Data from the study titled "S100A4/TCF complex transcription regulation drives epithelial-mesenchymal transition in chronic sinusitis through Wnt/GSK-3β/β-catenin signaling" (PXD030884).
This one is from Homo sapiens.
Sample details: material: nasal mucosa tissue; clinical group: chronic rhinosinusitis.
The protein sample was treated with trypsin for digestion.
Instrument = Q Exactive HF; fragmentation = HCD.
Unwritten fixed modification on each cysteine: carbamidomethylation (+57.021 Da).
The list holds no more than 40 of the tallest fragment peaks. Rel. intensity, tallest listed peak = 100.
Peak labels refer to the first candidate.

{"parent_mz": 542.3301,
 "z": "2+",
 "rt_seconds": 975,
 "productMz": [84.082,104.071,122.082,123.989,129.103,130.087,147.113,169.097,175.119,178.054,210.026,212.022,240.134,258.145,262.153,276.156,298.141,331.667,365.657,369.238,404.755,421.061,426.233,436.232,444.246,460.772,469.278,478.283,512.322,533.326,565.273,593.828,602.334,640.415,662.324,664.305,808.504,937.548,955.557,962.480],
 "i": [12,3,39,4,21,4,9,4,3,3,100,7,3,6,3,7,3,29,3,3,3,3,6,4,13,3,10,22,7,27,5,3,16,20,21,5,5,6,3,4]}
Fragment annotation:
147.113 y1
276.156 y2
444.246 y4
512.322 b4
640.415 b5
369.238 b6(2+)
808.504 b7
404.755 b7(2+)
937.548 b8
469.278 b8(2+)
129.103 y1-H2O
130.087 y1-NH3
258.145 y2-H2O
426.233 y4-H2O
533.326 precursor-H2O(2+)
298.141 int PAE
84.082 Imm-K-NH3
Peptide call: REIIKPAEK (firm, 99%)
Modified residues: none
Molecular formula: C48H86N14O14
Calculated mass: 1082.6448 Da
Bonds covered: 5 of 8
Protein match: Periostin (POSTN, Q15063)
Location: 489-497
Taxon: Homo sapiens
Observed mass: 1082.646 Da
Peptide ends: one end was not made by the enzyme
Residues the ladder does not order: R1-I4